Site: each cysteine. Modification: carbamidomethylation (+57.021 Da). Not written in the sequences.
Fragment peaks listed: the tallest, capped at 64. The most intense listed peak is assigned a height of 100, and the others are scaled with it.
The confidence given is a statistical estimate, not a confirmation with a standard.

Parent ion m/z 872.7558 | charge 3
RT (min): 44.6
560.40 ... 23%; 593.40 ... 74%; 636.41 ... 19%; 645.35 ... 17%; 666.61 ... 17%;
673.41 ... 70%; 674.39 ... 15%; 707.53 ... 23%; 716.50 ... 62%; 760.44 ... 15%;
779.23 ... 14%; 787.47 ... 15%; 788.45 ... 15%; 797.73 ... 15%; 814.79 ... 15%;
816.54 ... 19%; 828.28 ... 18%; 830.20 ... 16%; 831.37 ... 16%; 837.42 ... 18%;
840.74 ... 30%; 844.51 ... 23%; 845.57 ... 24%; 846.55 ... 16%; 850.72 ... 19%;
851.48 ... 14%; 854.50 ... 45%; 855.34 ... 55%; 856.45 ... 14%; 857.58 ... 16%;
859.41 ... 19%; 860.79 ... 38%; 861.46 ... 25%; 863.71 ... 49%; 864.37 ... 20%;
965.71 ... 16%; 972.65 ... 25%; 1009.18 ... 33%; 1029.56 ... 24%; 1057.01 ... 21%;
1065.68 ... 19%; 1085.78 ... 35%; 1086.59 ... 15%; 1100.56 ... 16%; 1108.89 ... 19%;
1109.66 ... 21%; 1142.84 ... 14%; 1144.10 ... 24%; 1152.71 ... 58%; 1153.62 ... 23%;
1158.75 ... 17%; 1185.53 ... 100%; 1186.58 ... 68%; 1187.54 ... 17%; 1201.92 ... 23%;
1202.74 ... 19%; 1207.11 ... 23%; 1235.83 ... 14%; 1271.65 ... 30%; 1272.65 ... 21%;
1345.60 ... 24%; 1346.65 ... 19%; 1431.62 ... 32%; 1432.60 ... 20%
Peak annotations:
560.40 → y5
593.40 → y10^2+
636.41 → b12^2+
673.41 → y6
674.39 → y6 13C
707.53 → b13-H2O^2+
716.50 → b13^2+
859.41 → y7
864.37 → b9-NH3
965.71 → y16^2+
972.65 → b17^2+
1009.18 → y17^2+
1065.68 → y18^2+
1085.78 → b19^2+
1142.84 → b20^2+
1152.71 → y20^2+
1185.53 → y10
1186.58 → y10 13C
1207.11 → b21^2+
1235.83 → b22^2+
1271.65 → b12
1272.65 → b12 13C
1345.60 → y11
1346.65 → y11 13C
1431.62 → b13
1432.60 → b13 13C
Assignment: VNVSSLSGHNYLCPNDWLLNEGK
Confidence in the match: 0.99
Modifications: only the fixed ones | Chemical formula: C114H174N32O37S | Precursor error: +0.7 ppm | Cleavages seen: 13 of 22 | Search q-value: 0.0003 | Precursor neutral mass: 2615.246 Da | Specificity: one end was not made by the enzyme | Residues whose order the peaks leave open: V1-V3, G8-L12, P14-D16

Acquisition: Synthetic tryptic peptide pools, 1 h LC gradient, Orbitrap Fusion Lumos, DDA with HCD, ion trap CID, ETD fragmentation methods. These are CID spectra. Fragment tolerance: 0.5 m/z. No biological sample was used; the peptides were synthesised.